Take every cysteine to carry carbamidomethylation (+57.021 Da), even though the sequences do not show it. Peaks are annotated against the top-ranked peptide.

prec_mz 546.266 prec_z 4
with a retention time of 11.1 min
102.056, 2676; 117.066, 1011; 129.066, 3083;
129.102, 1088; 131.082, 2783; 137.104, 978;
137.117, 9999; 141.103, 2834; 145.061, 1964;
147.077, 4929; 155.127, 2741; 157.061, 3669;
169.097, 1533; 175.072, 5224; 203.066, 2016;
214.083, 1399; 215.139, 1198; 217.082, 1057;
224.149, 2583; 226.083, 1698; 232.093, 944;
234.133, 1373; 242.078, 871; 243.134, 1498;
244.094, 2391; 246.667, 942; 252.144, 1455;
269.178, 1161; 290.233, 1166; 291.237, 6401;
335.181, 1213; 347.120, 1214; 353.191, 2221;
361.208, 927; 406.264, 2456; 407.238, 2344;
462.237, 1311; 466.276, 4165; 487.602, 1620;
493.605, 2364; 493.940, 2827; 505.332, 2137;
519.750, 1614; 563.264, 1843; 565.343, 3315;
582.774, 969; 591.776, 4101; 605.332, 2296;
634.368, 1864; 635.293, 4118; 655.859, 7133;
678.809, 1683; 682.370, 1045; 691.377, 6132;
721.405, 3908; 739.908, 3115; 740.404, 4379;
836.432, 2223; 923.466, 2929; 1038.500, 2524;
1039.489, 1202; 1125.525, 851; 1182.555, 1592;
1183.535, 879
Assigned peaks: {"y_1": 155.127, "y_2": 291.237, "y_3": 406.264, "y_4": 505.332, "y_6": 721.405, "y_6++": 361.208, "y_7": 836.432, "y_8": 923.466, "y_8++": 462.237, "y_9": 1038.500, "y_9++": 519.750, "y_10": 1125.525, "y_10++": 563.264, "y_11": 1182.555, "y_11++": 591.776, "y_12++": 635.293, "y_13++": 678.809, "b_2": 224.149, "b_3": 353.191, "b_4": 466.276, "b_5": 565.343, "y_1-H2O": 137.117, "y_11-H2O++": 582.774, "y_20-NH3++": 1039.489, "b_3-H2O": 335.181, "SSG-H2O internal": 214.083, "SSG internal": 232.093, "SGSD internal": 347.120, "E immonium": 102.056}
Peptide: SK(+8.01)ELVSSSSSGSDSDSEVDK(+8.01)K(+8.01), 99%
Modifications: a heavy SILAC label on K2, a heavy SILAC label on K20 and a heavy SILAC label on K21
Molecular formula: C67[13C]18H144N18[15N]6O41
Calculated monoisotopic mass: 2181.0347 Da
Backbone bonds with an ion: 16 of 20
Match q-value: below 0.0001
Measured neutral mass: 2181.035 Da

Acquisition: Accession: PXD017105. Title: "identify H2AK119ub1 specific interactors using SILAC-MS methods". Taxonomy: Homo sapiens. The sample: strain: HEK293T; material: nuclear extract pull-down; extract: mononucleosome pull-down, in-gel digest; bait: H2AK119ub1 mononucleosome and unmodified H2A mononucleosome mixed. The sample was digested using trypsin. Mass spectrometer: Q Exactive. Fragmentation method: HCD.